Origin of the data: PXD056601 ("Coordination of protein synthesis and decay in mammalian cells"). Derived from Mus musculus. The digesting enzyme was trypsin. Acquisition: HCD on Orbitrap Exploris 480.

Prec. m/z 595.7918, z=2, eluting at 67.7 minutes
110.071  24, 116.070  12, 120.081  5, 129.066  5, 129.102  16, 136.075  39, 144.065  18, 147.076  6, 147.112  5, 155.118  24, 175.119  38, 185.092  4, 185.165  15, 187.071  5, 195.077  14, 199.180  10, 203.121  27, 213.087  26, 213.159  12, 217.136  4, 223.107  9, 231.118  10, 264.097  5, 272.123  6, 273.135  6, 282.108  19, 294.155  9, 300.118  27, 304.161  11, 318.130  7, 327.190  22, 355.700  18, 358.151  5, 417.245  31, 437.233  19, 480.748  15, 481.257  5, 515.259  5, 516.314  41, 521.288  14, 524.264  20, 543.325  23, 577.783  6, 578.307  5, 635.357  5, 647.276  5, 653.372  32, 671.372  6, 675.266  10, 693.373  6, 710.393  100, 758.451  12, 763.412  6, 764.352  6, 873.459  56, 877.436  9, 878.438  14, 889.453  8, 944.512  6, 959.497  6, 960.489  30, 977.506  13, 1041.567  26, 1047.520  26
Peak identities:
- 175.119: y1
- 304.161: y2
- 417.245: y3
- 516.314: y4
- 653.372: y5
- 327.190: y5^2+
- 710.393: y6
- 355.700: y6^2+
- 873.459: y7
- 437.233: y7^2+
- 960.489: y8
- 480.748: y8^2+
- 1047.520: y9
- 524.264: y9^2+
- 144.065: b1
- 318.130: b3
- 675.266: b6
- 635.357: y5-H2O
- 693.373: y6-NH3
- 515.259: y9-H2O^2+
- 213.087: b2-H2O
- 300.118: b3-H2O
- 116.070: a1
- 647.276: a6
- 185.165: int(VL-CO)
- 213.159: int(VL)
- 294.155: int(GHV)
- 358.151: int(YGH)
- 110.071: immonium H
- 136.075: immonium Y
ID: [Acetyl]-TSSYGHVLER - very high, 99%
Modified residues: acetylation on the N-terminus
Chemical formula: C51H79N15O18
Precursor error: -3.1 ppm
From protein: Paired mesoderm homeobox protein 1 (Prrx1, P63013)
Protein positions: 2-11
Organism: Mus musculus
Neutral mass: 1189.569 Da
Residues whose order the peaks leave open: none
Likely also present: VMLGETNPADSKPGTIR/3 at m/z 595.98, with b2 231.118, y5 543.325, y7 758.451, y9 944.512, y10 1041.567